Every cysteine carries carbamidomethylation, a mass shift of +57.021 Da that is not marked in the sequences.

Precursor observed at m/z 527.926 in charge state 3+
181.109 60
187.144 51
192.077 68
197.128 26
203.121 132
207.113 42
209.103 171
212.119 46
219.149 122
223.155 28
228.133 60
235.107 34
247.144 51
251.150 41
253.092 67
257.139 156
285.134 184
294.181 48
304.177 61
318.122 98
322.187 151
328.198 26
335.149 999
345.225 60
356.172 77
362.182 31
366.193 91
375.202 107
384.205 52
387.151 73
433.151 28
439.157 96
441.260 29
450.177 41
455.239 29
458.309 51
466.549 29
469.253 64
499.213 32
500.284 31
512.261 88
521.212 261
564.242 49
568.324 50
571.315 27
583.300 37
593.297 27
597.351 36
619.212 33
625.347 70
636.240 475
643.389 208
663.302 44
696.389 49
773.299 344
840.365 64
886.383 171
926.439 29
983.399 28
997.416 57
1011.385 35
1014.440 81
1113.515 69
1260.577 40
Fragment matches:
mz,ion
181.109,int AH-CO
209.103,int AH
219.149,int FV-CO
223.155,int LH-CO
228.133,int VQ
247.144,int FV
251.150,int LH
253.092,int HD
257.139,int HF-CO
285.134,int HF
304.177,b3-H2O
318.122,y2-NH3
322.187,b3
335.149,y2
356.172,int AHF
375.202,int FVQ
384.205,int HFV
387.151,y6++
433.151,y3-NH3
439.157,int HDAD
441.260,a4
450.177,y3
455.239,int AHFV
466.549,y11+++
469.253,b4
499.213,y8-NH3++
512.261,int HFVQ
521.212,y4
568.324,b5
619.212,y5-NH3
636.240,y5
696.389,b6
773.299,y6
886.383,y7
997.416,y8-NH3
1014.440,y8
1113.515,y9
1260.577,y10
Suggested sequence: LAHFVQLHDADCR
Conf.: 0.99
Lower-ranked matches: nothing close
PTMs: only the fixed ones
Monoisotopic mass: 1580.7518 Da
Intensity explained: 77%
Cleavages seen: 10 of 12
Source protein: Radial spokehead-like protein (LMXM_07_0930, E9ALB0)
Residues: 193-205
Taxon: Leishmania mexicana

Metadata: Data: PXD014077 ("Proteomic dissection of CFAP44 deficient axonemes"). The sample under study is from Leishmania mexicana MHOM/GT/2001/U1103. Conditions of this sample: strain: MHOM/GT/2001/U1103 Cas9 T7; material: flagellar skeletons (axonemes) of promastigotes; genotype: parental (Cas9 T7); extract: detergent- and salt-insoluble flagellar skeleton fraction. Protein digestion was performed with trypsin. Note that the data were acquired on Q Exactive with HCD fragmentation.